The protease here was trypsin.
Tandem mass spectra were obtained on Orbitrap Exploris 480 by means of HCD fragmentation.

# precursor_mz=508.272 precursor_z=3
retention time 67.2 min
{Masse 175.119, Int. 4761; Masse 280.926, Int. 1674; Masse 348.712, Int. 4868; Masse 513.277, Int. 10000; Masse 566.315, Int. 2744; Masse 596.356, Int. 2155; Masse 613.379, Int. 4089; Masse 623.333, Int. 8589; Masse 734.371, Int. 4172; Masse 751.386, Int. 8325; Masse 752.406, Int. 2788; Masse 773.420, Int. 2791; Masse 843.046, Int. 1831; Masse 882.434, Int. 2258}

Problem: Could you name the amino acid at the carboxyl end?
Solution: R, arginine.

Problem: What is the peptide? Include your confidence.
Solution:
  ENIRKMQGLMFR (99%)

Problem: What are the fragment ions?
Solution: 175.12 = y1, 513.28 = b4, 566.32 = y4, 623.33 = y5, 734.37 = y6-NH3, 751.39 = y6, 882.43 = y7

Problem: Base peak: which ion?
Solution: The m/z 513.277 peak is b4, meaning the first 4 residues (ENIR), charge 1+.

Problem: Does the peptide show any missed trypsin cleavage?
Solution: 2 missed, following R4 and K5.